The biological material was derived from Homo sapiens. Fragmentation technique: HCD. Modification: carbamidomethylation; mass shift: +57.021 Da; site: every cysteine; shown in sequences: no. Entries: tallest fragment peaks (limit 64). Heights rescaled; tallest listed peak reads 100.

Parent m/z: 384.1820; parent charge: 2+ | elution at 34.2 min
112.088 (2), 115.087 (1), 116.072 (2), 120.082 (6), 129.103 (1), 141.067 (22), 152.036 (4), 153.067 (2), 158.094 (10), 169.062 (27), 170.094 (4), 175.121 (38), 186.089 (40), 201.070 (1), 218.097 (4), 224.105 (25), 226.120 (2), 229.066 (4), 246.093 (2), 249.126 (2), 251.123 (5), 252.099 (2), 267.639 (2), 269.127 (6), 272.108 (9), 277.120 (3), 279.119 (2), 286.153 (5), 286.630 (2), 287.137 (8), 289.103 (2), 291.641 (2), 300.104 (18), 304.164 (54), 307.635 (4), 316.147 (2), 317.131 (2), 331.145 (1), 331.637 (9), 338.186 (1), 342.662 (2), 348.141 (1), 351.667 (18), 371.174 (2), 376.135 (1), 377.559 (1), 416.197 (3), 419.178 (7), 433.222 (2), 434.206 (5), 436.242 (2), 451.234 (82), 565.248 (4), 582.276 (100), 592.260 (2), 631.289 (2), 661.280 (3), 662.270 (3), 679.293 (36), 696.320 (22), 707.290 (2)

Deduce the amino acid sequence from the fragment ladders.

The precursor sits at m/z 384.1820 with charge 2+, so the neutral mass is 766.349 Da.

y series, read from the C-terminus, beginning at water plus a proton (19.018):
y1 175.121: +156.103 = R
y2 304.164: +129.043 = E
y3 451.234: +147.070 = F
y4 582.276: +131.042 = M
y5 696.320: +114.044 = N
Difference between MH+ and the last y ion: 71.04 = A

For the b series, read from the N-terminus and start from a proton (1.007):
b2 186.089: +185.082 = maybe A + N, or G + Q; order not shown
b3 317.131: +131.042 = M
What is left from the last b ion to MH+ less water: 432.22 = an open gap

This spectrum was matched to ANMFER, which has a computed mass of 766.343 Da.

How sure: 99%
Matched peaks: 112.088 (R-17 immonium), 120.082 (F immonium), 158.094 (a2), 169.062 (b2-17), 175.121 (y1), 186.089 (b2), 218.097 (int(NM-28)), 246.093 (int(NM)), 249.126 (int(FE-28)), 251.123 (int(MF-28)), 277.120 (int(FE)), 279.119 (int(MF)), 286.153 (y2-18), 287.137 (y2-17), 291.641 (y4^2), 300.104 (b3-17), 304.164 (y2), 317.131 (b3), 433.222 (y3-18), 434.206 (y3-17), 451.234 (y3), 565.248 (y4-17), 582.276 (y4), 679.293 (y5-17), 696.320 (y5)